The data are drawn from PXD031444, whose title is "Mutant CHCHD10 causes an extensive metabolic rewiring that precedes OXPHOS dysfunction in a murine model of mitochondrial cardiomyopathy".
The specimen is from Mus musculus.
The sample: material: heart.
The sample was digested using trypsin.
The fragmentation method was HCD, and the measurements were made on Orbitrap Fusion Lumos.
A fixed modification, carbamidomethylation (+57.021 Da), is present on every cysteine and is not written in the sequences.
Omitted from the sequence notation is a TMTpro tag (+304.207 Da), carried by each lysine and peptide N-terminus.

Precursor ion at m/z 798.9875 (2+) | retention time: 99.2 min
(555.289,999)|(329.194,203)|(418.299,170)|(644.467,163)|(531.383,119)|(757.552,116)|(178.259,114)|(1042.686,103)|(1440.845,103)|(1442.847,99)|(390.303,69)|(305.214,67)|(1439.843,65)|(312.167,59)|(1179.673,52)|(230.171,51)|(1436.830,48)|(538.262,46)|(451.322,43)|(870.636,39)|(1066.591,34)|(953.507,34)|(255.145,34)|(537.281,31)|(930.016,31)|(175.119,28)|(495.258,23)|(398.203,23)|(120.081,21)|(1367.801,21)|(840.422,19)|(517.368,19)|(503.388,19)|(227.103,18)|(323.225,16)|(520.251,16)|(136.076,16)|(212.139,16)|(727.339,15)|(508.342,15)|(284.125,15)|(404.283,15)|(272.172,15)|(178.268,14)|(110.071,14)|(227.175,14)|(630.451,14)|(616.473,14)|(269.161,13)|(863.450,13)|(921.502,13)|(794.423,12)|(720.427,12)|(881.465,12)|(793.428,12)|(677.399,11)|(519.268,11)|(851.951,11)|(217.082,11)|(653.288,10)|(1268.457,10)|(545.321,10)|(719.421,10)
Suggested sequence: LLLLIGDPEGPR
Certainty: firm
Elemental formula: C67[13C]7H126N16[15N]2O20; Monoisotopic mass: 1595.9571 Da; Matched intensity: 72%; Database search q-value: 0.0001; Protein: Alpha-sarcoglycan (Sgca, P82350); Protein positions: 120-131; Taxon: Mus musculus; Observed mass: 1595.960 Da; Order not fixed by the main ion series: G6-D7, P8-E9
Ions assigned: 175.119 is y1, 227.103 is internal PE, 227.175 is internal LL, 255.145 is y2-NH3, 272.172 is y2, 284.125 is internal PEG, 305.214 is tag ion, 312.167 is y3-NH3, 329.194 is y3, 390.303 is a1, 418.299 is b1, 503.388 is a2, 531.383 is b2, 537.281 is y5-H2O, 538.262 is y5-NH3, 555.289 is y5, 616.473 is a3, 644.467 is b3, 653.288 is y6-NH3, 727.339 is y7, 757.552 is b4, 840.422 is y8, 870.636 is b5, 953.507 is y9, 1042.686 is b7, 1066.591 is y10, 1179.673 is y11